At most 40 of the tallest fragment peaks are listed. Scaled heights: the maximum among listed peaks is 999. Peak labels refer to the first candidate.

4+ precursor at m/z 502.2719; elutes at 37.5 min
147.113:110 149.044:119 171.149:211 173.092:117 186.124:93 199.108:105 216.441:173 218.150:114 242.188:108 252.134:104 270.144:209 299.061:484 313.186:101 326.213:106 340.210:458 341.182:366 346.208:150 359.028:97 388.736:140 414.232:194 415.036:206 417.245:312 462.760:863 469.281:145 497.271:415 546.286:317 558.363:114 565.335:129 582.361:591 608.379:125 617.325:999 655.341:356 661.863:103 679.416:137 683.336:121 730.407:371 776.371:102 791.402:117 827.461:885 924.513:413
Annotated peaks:
y1: 147.11
y3: 346.21
y4: 417.25
y5: 546.29
y12 2+: 661.86
Peptide call: VDEAVAVLQAHQAKEAAQK, 0.90
Theoretical neutral mass: 2005.0593 Da | Mass error: -0.4 ppm | Explained intensity: 10% | Cleavages seen: 5 of 18 | Protein's organism: Mus musculus

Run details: The sample analysed here came from Mus musculus. Recorded for this sample: strain: NRAS-mutated mouse melanoma cells; material: cultured melanoma cells; medium: HAM F-12 with 10% fetal bovine serum; extract: anti-ARAF immunoprecipitation, on-bead tryptic digest. Protein cleavage by trypsin. MS/MS on Q Exactive HF-X, fragmentation by HCD.